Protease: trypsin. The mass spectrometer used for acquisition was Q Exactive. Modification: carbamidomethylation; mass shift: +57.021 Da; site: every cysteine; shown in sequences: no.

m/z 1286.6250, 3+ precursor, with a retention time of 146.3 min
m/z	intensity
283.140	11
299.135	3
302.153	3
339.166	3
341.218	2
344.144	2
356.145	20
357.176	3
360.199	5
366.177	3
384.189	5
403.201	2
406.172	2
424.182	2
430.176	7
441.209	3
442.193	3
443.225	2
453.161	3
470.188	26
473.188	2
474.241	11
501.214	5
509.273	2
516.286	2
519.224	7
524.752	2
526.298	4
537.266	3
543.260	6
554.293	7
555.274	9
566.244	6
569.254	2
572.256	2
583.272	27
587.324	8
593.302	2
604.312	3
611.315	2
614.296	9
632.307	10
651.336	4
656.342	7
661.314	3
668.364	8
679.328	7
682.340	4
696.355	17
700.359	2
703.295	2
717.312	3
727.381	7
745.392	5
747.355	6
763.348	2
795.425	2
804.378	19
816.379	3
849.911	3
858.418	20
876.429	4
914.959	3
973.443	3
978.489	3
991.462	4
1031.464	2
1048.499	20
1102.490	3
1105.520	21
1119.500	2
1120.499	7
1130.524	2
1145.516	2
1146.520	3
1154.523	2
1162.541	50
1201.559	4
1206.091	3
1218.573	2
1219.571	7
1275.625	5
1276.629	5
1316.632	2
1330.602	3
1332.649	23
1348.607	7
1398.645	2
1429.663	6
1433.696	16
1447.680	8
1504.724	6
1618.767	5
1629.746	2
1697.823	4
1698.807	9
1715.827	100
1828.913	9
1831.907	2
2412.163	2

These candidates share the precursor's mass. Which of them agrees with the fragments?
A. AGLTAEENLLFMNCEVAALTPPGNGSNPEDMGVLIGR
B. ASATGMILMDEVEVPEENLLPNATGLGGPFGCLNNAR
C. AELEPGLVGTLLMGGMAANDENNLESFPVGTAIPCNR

(B)
Matching the b and y ions to the spectrum gives 0 for A, 28 for B and 1 for C.

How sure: very strong, 99%
Annotated peaks: [(360.199, "y(3) +NAR"), (474.241, "y(4) +N"), (587.324, "y(5) +L"), (747.355, "y(6) +C"), (804.378, "y(7) +G"), (1048.499, "y(9) +PF"), (524.752, "y(9)++"), (1105.520, "y(10) +G"), (1162.541, "y(11) +G"), (1275.625, "y(12) +L"), (1332.649, "y(13) +G"), (1433.696, "y(14) +T"), (1504.724, "y(15) +A"), (1618.767, "y(16) +N"), (1715.827, "y(17) +P"), (858.418, "y(17)++"), (1828.913, "y(18) +L"), (914.959, "y(18)++"), (1206.091, "y(23)++"), (519.224, "b(6)"), (632.307, "b(7) +I"), (745.392, "b(8) +L"), (876.429, "b(9) +M"), (991.462, "b(10) +D"), (1120.499, "b(11) +E"), (1219.571, "b(12) +V"), (1348.607, "b(13) +E"), (1447.680, "b(14) +V"), (1031.464, "y(9)-NH3"), (1145.516, "y(11)-NH3"), (1697.823, "y(17)-H2O"), (1698.807, "y(17)-NH3"), (849.911, "y(17)-NH3++"), (501.214, "b(6)-H2O"), (614.296, "b(7)-H2O"), (727.381, "b(8)-H2O"), (973.443, "b(10)-H2O"), (1102.490, "b(11)-H2O"), (1201.559, "b(12)-H2O"), (1330.602, "b(13)-H2O"), (1429.663, "b(14)-H2O"), (604.312, "a(7)"), (283.140, "int PNA"), (302.153, "int GMI"), (339.166, "int ENL-H2O"), (341.218, "int NLL"), (344.144, "int DEV"), (356.145, "int PEE"), (357.176, "int ENL"), (384.189, "int PNAT"), (403.201, "int TGMI"), (441.209, "int PNATG"), (470.188, "int PEEN"), (473.188, "int DEVE"), (554.293, "int PNATGL"), (583.272, "int PEENL"), (696.355, "int PEENLL"), (1146.520, "y(11)-NH3 isotope"), (1276.629, "y(12) isotope")]